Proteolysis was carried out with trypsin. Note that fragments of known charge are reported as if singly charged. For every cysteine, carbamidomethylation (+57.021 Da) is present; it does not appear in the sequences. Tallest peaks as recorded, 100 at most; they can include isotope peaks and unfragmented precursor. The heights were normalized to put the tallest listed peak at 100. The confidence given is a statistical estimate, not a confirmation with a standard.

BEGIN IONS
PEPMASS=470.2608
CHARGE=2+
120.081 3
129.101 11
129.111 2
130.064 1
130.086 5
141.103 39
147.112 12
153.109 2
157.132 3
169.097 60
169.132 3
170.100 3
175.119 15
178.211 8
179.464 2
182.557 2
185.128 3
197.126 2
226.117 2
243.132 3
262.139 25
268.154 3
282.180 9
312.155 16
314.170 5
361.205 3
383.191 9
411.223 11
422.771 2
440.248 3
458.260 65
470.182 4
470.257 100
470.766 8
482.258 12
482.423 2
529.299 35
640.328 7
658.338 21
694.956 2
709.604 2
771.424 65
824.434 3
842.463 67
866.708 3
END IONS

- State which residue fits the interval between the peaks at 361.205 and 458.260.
  The spacing of 97.055 matches proline (P), whose residue mass is 97.053.

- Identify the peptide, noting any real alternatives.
  PALEAPVDK
Est. probability: 0.99

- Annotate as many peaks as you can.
  y1-H2O 129.101; y1-NH3 130.086; a2 141.103; y1 147.112; AL-CO internal 157.132; b2 169.097; PV-CO internal 169.132; b2 13C 170.100; AL internal 185.128; PV internal 197.126; LE internal 243.132; y2 262.139; b3 282.180; PVD internal 312.155; ALE internal 314.170; y3 361.205; APVD internal 383.191; b4 411.223; y4-H2O 440.248; y4 458.260; prec^2 470.257; b5 482.258; y5 529.299; y6-H2O 640.328; y6 658.338; y7 771.424; y8-H2O 824.434; y8 842.463